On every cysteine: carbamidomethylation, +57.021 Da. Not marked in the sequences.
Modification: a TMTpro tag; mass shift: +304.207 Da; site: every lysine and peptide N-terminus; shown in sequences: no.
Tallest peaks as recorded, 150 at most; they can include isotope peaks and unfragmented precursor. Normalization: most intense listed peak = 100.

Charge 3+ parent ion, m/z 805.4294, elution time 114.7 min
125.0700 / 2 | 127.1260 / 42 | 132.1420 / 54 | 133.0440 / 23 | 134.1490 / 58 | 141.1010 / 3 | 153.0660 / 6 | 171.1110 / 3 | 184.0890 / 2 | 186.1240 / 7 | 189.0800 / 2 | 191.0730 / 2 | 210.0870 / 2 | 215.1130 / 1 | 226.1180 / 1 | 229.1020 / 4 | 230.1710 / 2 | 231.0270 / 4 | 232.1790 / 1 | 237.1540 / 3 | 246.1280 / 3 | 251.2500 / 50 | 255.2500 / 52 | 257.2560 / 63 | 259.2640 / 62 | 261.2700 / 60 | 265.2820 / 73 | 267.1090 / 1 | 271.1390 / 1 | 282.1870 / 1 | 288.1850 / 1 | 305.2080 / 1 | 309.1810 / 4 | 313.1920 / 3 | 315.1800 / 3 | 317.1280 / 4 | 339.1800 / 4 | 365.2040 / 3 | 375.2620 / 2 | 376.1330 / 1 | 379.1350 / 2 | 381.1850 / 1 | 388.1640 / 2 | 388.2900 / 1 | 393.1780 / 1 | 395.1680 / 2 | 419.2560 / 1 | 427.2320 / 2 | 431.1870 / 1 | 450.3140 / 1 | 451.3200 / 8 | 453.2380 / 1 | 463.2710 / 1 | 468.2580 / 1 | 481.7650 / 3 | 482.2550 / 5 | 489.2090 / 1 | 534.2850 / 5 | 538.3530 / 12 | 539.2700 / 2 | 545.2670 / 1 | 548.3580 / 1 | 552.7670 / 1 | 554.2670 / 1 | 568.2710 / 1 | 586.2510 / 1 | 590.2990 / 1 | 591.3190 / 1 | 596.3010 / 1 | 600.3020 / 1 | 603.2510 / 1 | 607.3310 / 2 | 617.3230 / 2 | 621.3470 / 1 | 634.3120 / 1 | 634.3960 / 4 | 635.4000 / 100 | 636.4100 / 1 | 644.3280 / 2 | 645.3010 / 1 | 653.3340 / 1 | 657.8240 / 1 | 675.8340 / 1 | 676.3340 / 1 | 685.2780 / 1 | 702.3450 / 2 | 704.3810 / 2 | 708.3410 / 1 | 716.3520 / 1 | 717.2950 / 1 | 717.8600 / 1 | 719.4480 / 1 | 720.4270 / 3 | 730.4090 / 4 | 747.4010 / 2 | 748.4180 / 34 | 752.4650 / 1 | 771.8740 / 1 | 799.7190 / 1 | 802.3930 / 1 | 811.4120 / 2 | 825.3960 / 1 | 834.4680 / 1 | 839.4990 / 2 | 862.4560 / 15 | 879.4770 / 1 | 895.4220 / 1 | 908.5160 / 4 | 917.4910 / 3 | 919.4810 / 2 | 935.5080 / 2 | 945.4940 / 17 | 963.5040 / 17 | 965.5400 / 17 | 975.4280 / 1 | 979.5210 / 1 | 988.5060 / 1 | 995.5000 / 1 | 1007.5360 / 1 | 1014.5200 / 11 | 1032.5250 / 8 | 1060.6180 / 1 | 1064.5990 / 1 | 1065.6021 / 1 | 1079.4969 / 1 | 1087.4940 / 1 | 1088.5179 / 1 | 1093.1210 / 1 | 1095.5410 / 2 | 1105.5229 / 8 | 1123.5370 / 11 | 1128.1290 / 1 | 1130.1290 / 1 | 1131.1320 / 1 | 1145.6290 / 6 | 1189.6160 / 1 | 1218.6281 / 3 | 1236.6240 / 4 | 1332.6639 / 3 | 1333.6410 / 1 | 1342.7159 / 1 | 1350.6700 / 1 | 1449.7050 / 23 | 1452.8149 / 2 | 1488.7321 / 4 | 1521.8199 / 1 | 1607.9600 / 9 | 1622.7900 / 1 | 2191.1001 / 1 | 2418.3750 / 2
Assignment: NDTLGGTCLNVGCIPSK - 0.99
Share of listed intensity explained: 45%
Bond coverage: 13 of 16
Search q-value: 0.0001
Organism: Cricetulus griseus
Observed mass: 2413.266 Da
Identified fragments: 127.1260: reporter ion; 132.1420: reporter ion; 133.0440: immonium C(cam); 134.1490: reporter ion; 271.1390: internal NVG; 317.1280: internal VGC; 388.1640: internal CLN; 419.2560: b1; 451.3200: y1; 489.2090: internal TCLN; 534.2850: b2; 538.3530: y2; 607.3310: a3; 617.3230: b3-H2O; 635.4000: y3; 730.4090: b4-H2O; 748.4180: b4; 834.4680: a6; 862.4560: b6; 908.5160: y5; 935.5080: a7; 945.4940: b7-H2O; 963.5040: b7; 965.5400: y6; 1064.5990: y7; 1065.6021: y7 iso1; 1095.5410: a8; 1105.5229: b8-H2O; 1123.5370: b8; 1218.6281: b9-H2O; 1236.6240: b9; 1332.6639: b10-H2O; 1333.6410: b10-NH3; 1350.6700: b10; 1488.7321: b12-H2O

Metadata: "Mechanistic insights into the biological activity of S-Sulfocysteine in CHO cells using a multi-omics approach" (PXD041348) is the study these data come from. Organism: Cricetulus griseus. Sample conditions: run type: fraction series; strain: CHO-K1 GS; material: cells; extract: tryptic peptides, high pH reversed-phase fraction; fraction: fraction 3. enzyme=trypsin. Spectra were acquired on timsTOF Pro.